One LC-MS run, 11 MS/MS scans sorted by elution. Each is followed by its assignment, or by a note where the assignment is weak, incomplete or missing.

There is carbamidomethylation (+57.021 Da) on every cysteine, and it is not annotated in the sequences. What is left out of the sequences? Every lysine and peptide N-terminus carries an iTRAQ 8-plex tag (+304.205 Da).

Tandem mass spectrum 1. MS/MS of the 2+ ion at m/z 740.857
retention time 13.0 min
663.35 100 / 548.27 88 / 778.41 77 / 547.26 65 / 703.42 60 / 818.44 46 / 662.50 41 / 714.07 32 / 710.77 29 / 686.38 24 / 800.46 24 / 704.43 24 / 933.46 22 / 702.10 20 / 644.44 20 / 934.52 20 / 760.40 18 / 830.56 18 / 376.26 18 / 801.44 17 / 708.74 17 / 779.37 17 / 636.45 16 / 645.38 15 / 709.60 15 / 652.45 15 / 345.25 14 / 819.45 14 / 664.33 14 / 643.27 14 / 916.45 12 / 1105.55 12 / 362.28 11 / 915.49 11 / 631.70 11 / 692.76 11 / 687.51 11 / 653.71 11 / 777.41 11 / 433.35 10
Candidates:
- GADDDRGPW[+31.9898]R: 85%
- something else: 15%
Modifications: dioxidation on W9
Annotated peaks:
| m/z | ion |
|---|---|
| 362.28 | b1 |
| 376.26 | y2-NH3 |
| 433.35 | b2 |
| 547.26 | y4 |
| 548.27 | b3 |
| 663.35 | b4 |
| 664.33 | b4+i |
| 686.38 | y5-NH3 |
| 687.51 | y5-NH3+i |
| 703.42 | y5 |
| 704.43 | y5+i |
| 760.40 | b5-H2O |
| 778.41 | b5 |
| 779.37 | b5+i |
| 800.46 | y6-H2O |
| 818.44 | y6 |
| 819.45 | y6+i |
| 915.49 | y7-H2O |
| 916.45 | b6-H2O or y7-NH3 |
| 933.46 | y7 |

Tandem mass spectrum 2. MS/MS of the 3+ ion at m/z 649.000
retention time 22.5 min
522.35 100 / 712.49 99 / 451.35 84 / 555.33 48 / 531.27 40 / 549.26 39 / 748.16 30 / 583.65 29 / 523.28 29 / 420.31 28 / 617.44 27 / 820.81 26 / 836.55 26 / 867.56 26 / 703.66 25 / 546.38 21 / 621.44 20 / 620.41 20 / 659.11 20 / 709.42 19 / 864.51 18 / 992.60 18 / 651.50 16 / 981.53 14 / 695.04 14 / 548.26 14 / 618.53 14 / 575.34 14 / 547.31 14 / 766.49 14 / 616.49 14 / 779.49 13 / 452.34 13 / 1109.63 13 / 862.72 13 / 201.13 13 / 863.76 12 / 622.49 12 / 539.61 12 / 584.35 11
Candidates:
- W[+31.9898]DAGTNQGQEAK: 90%
Modifications: dioxidation on W1
Annotated peaks:
| m/z | ion |
|---|---|
| 451.35 | y1 |
| 452.34 | y1+i |
| 522.35 | y2 |
| 546.38 | b7-H2O^2 |
| 555.33 | b7^2 |
| 620.41 | b2-H2O |
| 651.50 | y3 |
| 709.42 | b3 |
| 748.16 | b11^2 |
| 766.49 | b4 |
| 779.49 | y4 |
| 836.55 | y5 |
| 867.56 | b5 |
| 981.53 | b6 |
| 1109.63 | b7 |

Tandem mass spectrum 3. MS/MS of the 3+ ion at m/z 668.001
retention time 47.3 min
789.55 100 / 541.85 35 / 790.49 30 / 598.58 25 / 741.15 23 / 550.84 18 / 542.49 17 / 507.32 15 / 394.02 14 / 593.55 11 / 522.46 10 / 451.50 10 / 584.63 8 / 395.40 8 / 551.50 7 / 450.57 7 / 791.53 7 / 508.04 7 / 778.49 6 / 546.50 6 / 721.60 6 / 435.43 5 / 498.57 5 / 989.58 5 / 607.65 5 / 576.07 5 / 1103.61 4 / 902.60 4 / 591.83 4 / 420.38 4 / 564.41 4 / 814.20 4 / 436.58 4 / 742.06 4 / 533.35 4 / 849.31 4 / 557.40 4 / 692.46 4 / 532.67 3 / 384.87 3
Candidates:
- N[+0.9840]HNDLNSLPQEPYR: 90%
- NHN[+0.9840]DLNSLPQEPYR: 5%
Modifications: deamidation on N1
Annotated peaks (best match):
| m/z | ion |
|---|---|
| 394.02 | b4^2 |
| 395.40 | y6^2 |
| 420.38 | b1 |
| 435.43 | y3 |
| 450.57 | b5^2 |
| 507.32 | b6^2 |
| 522.46 | y13-H2O^3 |
| 541.85 | b7-H2O^2 |
| 550.84 | b7^2 |
| 557.40 | b2 |
| 564.41 | y4 |
| 598.58 | b8-H2O^2 |
| 607.65 | b8^2 |
| 692.46 | y5 |
| 789.55 | y6 |
| 790.49 | y6+i |
| 902.60 | y7 |
| 989.58 | y8 |
| 1103.61 | y9 |

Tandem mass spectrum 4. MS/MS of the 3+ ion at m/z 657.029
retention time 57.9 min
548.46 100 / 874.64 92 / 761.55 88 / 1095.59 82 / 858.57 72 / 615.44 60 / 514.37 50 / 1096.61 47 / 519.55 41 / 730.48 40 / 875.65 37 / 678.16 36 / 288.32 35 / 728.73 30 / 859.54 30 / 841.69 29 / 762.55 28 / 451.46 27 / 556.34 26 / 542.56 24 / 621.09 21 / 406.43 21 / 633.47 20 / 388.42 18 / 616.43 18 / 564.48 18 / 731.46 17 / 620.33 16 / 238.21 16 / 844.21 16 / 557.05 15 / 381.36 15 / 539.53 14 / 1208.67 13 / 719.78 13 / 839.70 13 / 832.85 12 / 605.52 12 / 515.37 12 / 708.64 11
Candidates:
- TLNQLGT[-18.0106]PQDTPELR: 85%
- something else: 15%
Modifications: dehydration on T7
Annotated peaks:
| m/z | ion |
|---|---|
| 288.32 | y2 |
| 381.36 | b4^2 |
| 406.43 | b1 |
| 514.37 | y4 |
| 515.37 | y4+i |
| 519.55 | b2 or y9^2 |
| 539.53 | y10-H2O^2 |
| 548.46 | y10^2 |
| 556.34 | b8^2 |
| 605.52 | a3 |
| 615.44 | y5 |
| 620.33 | b9^2 |
| 633.47 | b3 |
| 678.16 | b10^2 |
| 719.78 | b11-H2O^2 |
| 728.73 | b11^2 |
| 730.48 | y6 |
| 731.46 | y6+i |
| 761.55 | b4 |
| 762.55 | b4+i |
| 841.69 | b13^2 |
| 858.57 | y7 |
| 859.54 | y7+i |
| 874.64 | b5 |
| 875.65 | b5+i |
| 1095.59 | y10 |
| 1096.61 | y10+i |
| 1208.67 | y11 |

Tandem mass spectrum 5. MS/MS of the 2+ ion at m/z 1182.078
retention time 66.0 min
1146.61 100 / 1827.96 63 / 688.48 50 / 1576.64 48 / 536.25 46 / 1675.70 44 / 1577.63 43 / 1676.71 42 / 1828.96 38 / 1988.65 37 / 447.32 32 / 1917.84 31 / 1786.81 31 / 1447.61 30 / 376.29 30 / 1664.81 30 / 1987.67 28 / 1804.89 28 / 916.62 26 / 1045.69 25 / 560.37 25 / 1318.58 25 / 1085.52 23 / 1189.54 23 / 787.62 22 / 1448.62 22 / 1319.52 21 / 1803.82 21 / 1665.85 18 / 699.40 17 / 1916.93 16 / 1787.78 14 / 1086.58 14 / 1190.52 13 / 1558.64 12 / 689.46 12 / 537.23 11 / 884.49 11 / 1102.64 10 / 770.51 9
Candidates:
- AALQVEEESW[+31.9898]NAYPYTR: 90%
Modifications: dioxidation on W10
Annotated peaks:
| m/z | ion |
|---|---|
| 376.29 | b1 |
| 447.32 | b2 |
| 536.25 | y4 |
| 537.23 | y4+i |
| 560.37 | b3 |
| 688.48 | b4 |
| 689.46 | b4+i |
| 699.40 | y5 |
| 770.51 | b5-NH3 |
| 787.62 | b5 |
| 884.49 | y7 |
| 916.62 | b6 |
| 1045.69 | b7 |
| 1085.52 | y8-NH3 |
| 1086.58 | y8-NH3+i |
| 1102.64 | y8 |
| 1189.54 | y9 |
| 1190.52 | y9+i |
| 1318.58 | y10 |
| 1319.52 | y10+i |
| 1447.61 | y11 |
| 1448.62 | y11+i |
| 1558.64 | y12-H2O |
| 1576.64 | y12 |
| 1577.63 | y12+i |
| 1664.81 | b12 |
| 1665.85 | b12+i |
| 1675.70 | y13 |
| 1676.71 | y13+i |
| 1786.81 | y14-NH3 |
| 1787.78 | y14-NH3+i |
| 1803.82 | y14 |
| 1804.89 | y14+i |
| 1827.96 | b13 |
| 1828.96 | b13+i |
| 1916.93 | y15 |

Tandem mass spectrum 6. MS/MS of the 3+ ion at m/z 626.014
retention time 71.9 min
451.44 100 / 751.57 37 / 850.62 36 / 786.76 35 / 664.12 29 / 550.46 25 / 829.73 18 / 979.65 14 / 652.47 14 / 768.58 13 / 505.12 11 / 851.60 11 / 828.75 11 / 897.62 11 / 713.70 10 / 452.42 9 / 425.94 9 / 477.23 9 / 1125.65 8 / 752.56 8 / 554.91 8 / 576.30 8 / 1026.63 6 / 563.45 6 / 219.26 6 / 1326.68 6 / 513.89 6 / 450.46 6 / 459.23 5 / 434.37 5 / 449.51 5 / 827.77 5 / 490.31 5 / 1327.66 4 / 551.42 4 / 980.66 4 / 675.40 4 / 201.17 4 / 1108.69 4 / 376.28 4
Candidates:
- EAFVVEEW[+31.9898]VK: 90%
Modifications: dioxidation on W8
Annotated peaks:
| m/z | ion |
|---|---|
| 425.94 | b5^2 |
| 434.37 | b1 |
| 449.51 | y4^2 |
| 451.44 | y1 |
| 452.42 | y1+i |
| 490.31 | b6^2 |
| 505.12 | y5-H2O^2 |
| 513.89 | y5^2 |
| 550.46 | y2 |
| 551.42 | y2+i |
| 563.45 | y6^2 |
| 652.47 | b3 |
| 664.12 | b8^2 |
| 713.70 | b9^2 |
| 751.57 | b4 |
| 752.56 | b4+i |
| 768.58 | y3 |
| 850.62 | b5 |
| 851.60 | b5+i |
| 897.62 | y4 |
| 979.65 | b6 |
| 980.66 | b6+i |
| 1026.63 | y5 |
| 1108.69 | b7 |
| 1125.65 | y6 |
| 1326.68 | b8 |
| 1327.66 | b8+i |

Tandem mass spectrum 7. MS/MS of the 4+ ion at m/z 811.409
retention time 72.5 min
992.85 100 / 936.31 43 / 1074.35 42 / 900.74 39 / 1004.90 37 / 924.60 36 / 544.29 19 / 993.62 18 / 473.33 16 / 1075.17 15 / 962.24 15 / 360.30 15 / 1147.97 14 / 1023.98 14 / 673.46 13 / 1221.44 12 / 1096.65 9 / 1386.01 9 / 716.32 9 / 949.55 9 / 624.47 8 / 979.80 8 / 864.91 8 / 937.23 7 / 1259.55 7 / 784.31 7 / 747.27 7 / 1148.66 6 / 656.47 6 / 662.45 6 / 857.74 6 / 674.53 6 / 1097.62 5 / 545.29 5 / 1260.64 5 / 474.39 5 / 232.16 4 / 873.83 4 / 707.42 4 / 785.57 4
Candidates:
- SISDKQQW[+31.9898]DAAIYFM[+15.9949]EEALQGR: 85%
- something else: 15%
Modifications: dioxidation on W8 and oxidation on M15
Annotated peaks:
| m/z | ion |
|---|---|
| 232.16 | y2 |
| 360.30 | y3 |
| 473.33 | y4 |
| 474.39 | y4+i |
| 544.29 | y5 |
| 545.29 | y5+i |
| 656.47 | y6-NH3 |
| 673.46 | y6 |
| 674.53 | y6+i |
| 707.42 | b4 |
| 785.57 | y7-NH3 |
| 864.91 | b9^2 |
| 900.74 | b10^2 |
| 924.60 | y15^2 |
| 936.31 | b11^2 |
| 949.55 | y8 |
| 979.80 | y16-H2O^2 |
| 992.85 | b12^2 |
| 1074.35 | b13^2 |
| 1096.65 | y9 |
| 1097.62 | y9+i |
| 1147.97 | b14^2 |
| 1221.44 | b15^2 |
| 1386.01 | b18^2 |

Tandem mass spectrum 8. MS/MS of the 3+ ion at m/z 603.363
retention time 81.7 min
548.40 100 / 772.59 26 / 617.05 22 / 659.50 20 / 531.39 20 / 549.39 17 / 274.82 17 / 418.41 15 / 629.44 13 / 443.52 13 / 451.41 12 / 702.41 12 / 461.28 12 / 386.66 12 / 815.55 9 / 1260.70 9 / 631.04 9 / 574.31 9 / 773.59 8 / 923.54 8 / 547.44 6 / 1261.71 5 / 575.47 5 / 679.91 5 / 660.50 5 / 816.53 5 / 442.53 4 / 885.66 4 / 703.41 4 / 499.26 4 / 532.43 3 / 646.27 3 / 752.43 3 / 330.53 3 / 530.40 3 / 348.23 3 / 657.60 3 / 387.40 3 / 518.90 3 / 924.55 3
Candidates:
- IIQLLDD[-18.0106]YPK: 45%
- IIQLLD[-18.0106]DYPK: 45%
Annotated peaks (best match):
| m/z | ion |
|---|---|
| 274.82 | y2^2 |
| 418.41 | b1 |
| 443.52 | b5^2 |
| 451.41 | y1 |
| 518.90 | y6^2 |
| 530.40 | y2-H2O |
| 531.39 | b2 |
| 532.43 | b2+i |
| 548.40 | y2 |
| 631.04 | b8^2 |
| 659.50 | b3 |
| 660.50 | b3+i |
| 772.59 | b4 |
| 773.59 | b4+i |
| 885.66 | b5 |
| 923.54 | y5 |
| 924.55 | y5+i |
| 1260.70 | b8 or y8-NH3 |

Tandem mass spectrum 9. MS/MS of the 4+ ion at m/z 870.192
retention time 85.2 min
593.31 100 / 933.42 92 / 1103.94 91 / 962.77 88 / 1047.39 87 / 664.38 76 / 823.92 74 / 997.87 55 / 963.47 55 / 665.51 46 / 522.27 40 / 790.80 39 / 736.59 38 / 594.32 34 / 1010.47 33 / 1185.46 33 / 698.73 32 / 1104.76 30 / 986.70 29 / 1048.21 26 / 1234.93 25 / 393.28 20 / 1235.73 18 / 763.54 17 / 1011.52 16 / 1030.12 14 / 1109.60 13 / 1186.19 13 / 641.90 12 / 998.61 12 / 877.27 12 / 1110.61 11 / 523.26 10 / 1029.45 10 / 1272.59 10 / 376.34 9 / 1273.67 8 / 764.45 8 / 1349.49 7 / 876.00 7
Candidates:
- VVNAPIFHVNADDPEAVIYVCSVAAEW[+31.9898]R: 40%
- something else: 60%
Annotated peaks:
| m/z | ion |
|---|---|
| 376.34 | a1 |
| 393.28 | y2 |
| 522.27 | y3 |
| 523.26 | y3+i |
| 593.31 | y4 |
| 594.32 | y4+i |
| 664.38 | y5 |
| 698.73 | b10^2 |
| 763.54 | y6 |
| 764.45 | y6+i |
| 997.87 | b16^2 |
| 1010.47 | y8 |
| 1011.52 | y8+i |
| 1047.39 | b17^2 |
| 1103.94 | b18^2 |
| 1109.60 | y9 |
| 1110.61 | y9+i |
| 1185.46 | b19^2 |
| 1234.93 | b20^2 |
| 1272.59 | y10 |
| 1273.67 | y10+i |
| 1349.49 | b22-H2O^2 |

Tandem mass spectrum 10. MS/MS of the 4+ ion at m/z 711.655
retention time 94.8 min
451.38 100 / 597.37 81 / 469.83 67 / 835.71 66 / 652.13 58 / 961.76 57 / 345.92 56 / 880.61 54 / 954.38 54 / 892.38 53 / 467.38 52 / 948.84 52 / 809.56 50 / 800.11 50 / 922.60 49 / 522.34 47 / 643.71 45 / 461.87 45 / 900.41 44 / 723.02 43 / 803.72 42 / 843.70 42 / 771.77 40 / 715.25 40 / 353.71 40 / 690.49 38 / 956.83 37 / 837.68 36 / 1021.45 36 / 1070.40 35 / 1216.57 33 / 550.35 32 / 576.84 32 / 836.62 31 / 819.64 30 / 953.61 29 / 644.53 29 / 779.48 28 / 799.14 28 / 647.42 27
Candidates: unknown

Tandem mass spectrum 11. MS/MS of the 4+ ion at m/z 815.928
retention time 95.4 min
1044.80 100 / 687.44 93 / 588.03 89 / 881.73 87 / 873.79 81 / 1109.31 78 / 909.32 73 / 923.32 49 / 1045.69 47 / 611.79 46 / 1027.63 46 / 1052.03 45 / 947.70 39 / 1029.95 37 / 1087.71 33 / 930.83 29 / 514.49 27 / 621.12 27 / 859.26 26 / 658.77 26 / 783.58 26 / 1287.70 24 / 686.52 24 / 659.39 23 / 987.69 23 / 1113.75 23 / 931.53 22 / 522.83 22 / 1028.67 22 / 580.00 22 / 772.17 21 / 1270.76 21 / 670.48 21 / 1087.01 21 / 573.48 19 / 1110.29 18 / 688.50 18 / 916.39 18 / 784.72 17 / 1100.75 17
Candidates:
- LGDPAEYAHLVQM[+31.9898]VIENPFLNGEVIR: 35%
- something else: 65%
Annotated peaks:
| m/z | ion |
|---|---|
| 522.83 | y9^2 |
| 573.48 | y5 |
| 580.00 | y10^2 |
| 686.52 | b10^2 |
| 687.44 | y6 or b4 |
| 783.58 | y7-NH3 |
| 881.73 | b13^2 |
| 930.83 | b14^2 |
| 947.70 | y8 |
| 987.69 | b15^2 |
| 1027.63 | y9-NH3 |
| 1028.67 | y9-NH3+i |
| 1044.80 | y9 |
| 1045.69 | y9+i |
| 1052.03 | b16^2 |
| 1109.31 | b17^2 |
| 1270.76 | y11-NH3 |

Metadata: The sample comes from Rattus rattus. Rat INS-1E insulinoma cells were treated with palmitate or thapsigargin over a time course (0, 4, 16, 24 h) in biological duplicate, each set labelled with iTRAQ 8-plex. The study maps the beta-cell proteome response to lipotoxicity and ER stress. Recorded for this sample: material: INS-1E insulinoma cells; strain: INS-1E. The protease here was trypsin. Fragmentation by CID; spectra measured on LTQ Orbitrap Velos. Expect fragment mass errors of up to 0.5 m/z.